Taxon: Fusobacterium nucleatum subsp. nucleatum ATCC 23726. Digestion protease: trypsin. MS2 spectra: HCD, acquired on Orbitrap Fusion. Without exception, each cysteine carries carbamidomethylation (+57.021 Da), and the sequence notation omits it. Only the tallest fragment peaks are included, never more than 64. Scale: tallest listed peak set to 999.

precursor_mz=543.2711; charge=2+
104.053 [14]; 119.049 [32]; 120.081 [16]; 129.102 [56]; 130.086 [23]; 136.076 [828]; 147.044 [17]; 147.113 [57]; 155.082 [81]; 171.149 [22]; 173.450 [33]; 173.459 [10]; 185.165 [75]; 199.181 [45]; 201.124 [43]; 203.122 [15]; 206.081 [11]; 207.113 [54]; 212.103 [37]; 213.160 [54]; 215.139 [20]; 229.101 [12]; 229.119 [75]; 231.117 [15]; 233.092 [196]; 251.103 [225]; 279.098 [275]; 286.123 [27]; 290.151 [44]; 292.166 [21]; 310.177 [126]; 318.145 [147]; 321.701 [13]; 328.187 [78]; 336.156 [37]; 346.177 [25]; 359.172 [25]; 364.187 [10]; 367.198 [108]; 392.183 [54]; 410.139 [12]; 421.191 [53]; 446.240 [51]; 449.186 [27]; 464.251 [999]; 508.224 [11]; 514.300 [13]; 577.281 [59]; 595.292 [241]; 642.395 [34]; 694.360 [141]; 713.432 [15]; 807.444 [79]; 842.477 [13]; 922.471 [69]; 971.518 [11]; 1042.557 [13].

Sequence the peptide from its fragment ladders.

Precursor neutral mass is 1084.528 Da (m/z 543.2711, charge state 2+).

Beginning at water plus a proton (19.018), read the y ions from the C-terminus:
y1 147.113: +128.095 = K
y2 310.177: +163.064 = Y
y3 367.198: +57.021 = G
y4 464.251: +97.053 = P
y5 595.292: +131.041 = M
y6 694.360: +99.068 = V
y7 807.444: +113.084 = L/I
y8 922.471: +115.027 = D
MH+ exceeds the last y ion by 163.06, corresponding to Y

From a start of one proton (1.007), the b ions read from the N-terminal end:
b2 279.098: +278.091 = possibly D + Y, or F + M, or M + M(+15.99) (order not shown)
b3 392.183: +113.085 = L/I

Matched peptide: YDIVMPGYK. Calculated mass: 1084.526 Da. The steps do not tell L from I, so the letters chosen there are not shown by the ladders.

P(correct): 99%
Ions assigned:
- 104.053: Imm-M
- 129.102: y1-H2O
- 130.086: y1-NH3
- 136.076: Imm-Y
- 147.113: y1
- 155.082: int. PG
- 185.165: int. IV-CO
- 201.124: int. DI-CO
- 203.122: int. VM-CO
- 213.160: int. IV
- 229.101: int. MP
- 229.119: int. DI
- 231.117: int. VM
- 251.103: a2
- 279.098: b2
- 286.123: int. MPG
- 292.166: y2-H2O
- 310.177: y2
- 318.145: int. PGY
- 328.187: int. DIV
- 364.187: a3
- 367.198: y3
- 392.183: b3
- 446.240: y4-H2O
- 449.186: int. MPGY
- 464.251: y4
- 595.292: y5
- 694.360: y6
- 807.444: y7
- 922.471: y8